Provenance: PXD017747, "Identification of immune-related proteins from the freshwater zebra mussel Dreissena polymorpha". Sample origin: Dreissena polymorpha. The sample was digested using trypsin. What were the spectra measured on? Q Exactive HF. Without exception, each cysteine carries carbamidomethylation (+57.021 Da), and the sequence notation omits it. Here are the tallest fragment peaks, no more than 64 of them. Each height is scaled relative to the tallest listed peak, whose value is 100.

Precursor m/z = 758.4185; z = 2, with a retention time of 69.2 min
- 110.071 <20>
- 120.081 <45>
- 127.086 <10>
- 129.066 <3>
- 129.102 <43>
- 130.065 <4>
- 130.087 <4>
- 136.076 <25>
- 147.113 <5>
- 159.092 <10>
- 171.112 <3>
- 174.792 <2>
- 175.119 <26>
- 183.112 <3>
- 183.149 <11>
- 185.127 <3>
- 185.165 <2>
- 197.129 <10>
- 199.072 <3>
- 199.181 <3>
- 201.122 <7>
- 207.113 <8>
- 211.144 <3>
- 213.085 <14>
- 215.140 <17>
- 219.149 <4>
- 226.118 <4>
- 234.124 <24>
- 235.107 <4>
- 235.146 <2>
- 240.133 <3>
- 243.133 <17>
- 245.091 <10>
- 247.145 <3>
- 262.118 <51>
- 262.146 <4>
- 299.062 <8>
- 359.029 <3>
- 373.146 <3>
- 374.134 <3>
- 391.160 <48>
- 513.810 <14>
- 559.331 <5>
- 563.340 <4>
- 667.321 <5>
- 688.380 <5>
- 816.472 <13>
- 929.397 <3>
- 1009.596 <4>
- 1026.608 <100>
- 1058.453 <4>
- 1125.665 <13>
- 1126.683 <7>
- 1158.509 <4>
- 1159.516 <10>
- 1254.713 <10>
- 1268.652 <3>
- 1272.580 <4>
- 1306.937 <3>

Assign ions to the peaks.
1026.608 [y8]; 262.118 [b2]; 391.160 [b3]; 120.081 [immonium F]; 175.119 [y1]; 234.124 [a2]; 513.810 [y8^2]; 1125.665 [y9]; 816.472 [y6]; 183.149 [int. PI-28]; 159.092 [immonium W]; 1254.713 [y10]; 245.091 [b2-17]; 197.129 [int. VP]; 559.331 [y4]; 688.380 [y5]; 563.340 [y9^2]; 1009.596 [y8-17]; 374.134 [b3-17]; 373.146 [b3-18]; 211.144 [int. PI]

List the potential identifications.
NFEVPIKEWVVR
Chance of being right: 0.99

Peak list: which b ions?
b2 and b3.

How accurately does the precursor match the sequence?
That is an error of -1.4 ppm, since the calculated m/z is 758.4196.

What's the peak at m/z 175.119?
m/z 175.119 is due to y1, that is, the last residue (R), charge 1+.